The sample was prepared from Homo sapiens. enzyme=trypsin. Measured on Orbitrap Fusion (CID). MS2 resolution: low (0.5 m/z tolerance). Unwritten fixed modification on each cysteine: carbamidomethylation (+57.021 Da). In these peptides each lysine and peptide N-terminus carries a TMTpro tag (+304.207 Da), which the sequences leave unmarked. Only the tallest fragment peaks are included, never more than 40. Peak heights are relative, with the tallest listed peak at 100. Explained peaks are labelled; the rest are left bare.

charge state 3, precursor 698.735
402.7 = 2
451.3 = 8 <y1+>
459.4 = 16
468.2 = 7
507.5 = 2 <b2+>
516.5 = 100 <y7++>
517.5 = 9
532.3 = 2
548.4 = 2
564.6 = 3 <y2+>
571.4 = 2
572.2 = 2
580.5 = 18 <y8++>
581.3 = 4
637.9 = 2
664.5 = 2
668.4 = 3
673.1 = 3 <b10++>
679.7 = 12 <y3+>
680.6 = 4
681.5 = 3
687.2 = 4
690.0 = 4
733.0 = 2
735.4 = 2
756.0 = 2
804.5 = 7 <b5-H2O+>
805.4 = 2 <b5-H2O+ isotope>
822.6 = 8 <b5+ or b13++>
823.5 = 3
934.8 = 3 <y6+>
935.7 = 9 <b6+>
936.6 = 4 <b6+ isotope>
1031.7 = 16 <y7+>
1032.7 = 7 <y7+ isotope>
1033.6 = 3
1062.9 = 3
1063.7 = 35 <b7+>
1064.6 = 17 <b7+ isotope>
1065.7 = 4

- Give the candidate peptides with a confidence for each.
  TTDLSIQPPSADLK
How sure: very high, 99%